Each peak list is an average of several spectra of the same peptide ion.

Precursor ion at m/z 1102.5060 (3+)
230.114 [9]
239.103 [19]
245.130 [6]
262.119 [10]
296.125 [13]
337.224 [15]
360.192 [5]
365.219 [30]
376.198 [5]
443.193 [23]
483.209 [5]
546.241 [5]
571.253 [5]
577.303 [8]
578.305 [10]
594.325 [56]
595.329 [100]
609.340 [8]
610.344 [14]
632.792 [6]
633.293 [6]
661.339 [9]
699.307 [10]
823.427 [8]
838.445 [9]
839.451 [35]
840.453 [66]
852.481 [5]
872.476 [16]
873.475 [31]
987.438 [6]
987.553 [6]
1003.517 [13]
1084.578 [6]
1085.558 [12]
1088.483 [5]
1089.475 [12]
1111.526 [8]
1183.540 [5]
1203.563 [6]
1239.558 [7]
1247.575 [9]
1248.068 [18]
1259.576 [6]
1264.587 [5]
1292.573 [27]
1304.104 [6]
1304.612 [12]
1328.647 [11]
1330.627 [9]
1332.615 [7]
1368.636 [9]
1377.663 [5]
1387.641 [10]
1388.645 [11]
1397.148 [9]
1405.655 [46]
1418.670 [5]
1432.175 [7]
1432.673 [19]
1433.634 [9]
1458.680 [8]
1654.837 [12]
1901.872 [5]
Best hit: LGWSQYHDTGFIPNNGPTHENQLGAGAFGGY
ID confidence: good, 90%
Explained intensity: 31%
Cleavages seen: 12 of 30
Order not shown by the fragments: L1-D8, G10-F11, P13-H19, E20-Q22, G26-A27, G30-Y31
Assignments:
  1405.655 b12
  1292.573 b11
  443.193 y4
  239.103 y2
  1432.673 b27^2 M+1
  1248.068 b22^2 M+1
  296.125 y3
  1304.612 b23^2 M+1
  1388.645 b12-H2O M+1
  1387.641 b12-H2O
  262.119 int FGG
  699.307 y8
  1247.575 b22^2
  1432.175 b27^2
  1332.615 b24^2
  987.438 b8
  1304.104 b23^2
  1088.483 b9
  1377.663 a12
  571.253 y6
  1183.540 y12
  1264.587 a11

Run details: The sample originates from Escherichia coli. Fragmentation | HCD.